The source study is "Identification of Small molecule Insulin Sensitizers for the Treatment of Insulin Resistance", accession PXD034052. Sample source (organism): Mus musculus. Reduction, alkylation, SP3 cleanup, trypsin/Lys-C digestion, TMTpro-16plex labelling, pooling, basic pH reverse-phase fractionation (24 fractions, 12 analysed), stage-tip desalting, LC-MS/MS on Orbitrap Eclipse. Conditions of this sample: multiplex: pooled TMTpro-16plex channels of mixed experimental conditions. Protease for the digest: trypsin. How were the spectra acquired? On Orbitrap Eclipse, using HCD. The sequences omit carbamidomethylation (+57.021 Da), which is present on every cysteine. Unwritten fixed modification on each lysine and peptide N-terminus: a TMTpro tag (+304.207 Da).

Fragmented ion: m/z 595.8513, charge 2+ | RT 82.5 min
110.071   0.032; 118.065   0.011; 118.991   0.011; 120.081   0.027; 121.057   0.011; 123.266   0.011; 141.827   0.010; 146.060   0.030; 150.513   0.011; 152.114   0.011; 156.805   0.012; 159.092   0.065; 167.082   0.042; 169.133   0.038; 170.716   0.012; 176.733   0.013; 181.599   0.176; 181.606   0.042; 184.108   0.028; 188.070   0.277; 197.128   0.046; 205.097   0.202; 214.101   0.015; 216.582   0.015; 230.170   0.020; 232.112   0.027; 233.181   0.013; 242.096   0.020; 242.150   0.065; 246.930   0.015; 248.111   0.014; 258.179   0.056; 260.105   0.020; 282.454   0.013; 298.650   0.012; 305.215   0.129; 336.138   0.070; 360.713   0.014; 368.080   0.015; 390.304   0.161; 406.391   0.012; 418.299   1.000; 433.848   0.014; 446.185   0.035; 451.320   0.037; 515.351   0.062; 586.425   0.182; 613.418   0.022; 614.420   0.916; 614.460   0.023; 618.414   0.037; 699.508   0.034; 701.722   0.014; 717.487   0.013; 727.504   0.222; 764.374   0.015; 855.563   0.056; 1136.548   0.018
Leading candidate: LPVIQMW
Probability correct: 98%
Theoretical neutral mass: 1189.6854 Da
Mass error: +2.2 ppm
Explained intensity: 74%
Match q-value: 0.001
From protein: Protein transport protein Sec31A (Sec31a, Q3UPL0)
Protein positions: 238-244
Precursor neutral mass: 1189.688 Da
Ion assignments: 418.299 is b1, 614.420 is b3, 727.504 is b4, 205.097 is y1, 586.425 is a3, 390.304 is a1, 305.215 is cleaved tag, 336.138 is y2, 242.150 is int(IQ), 159.092 is immonium W, 515.351 is b2, 855.563 is b5, 197.128 is int(PV), 169.133 is int(PV-CO), 446.185 is y3-H2O, 699.508 is a4, 232.112 is int(QM-CO), 260.105 is int(QM)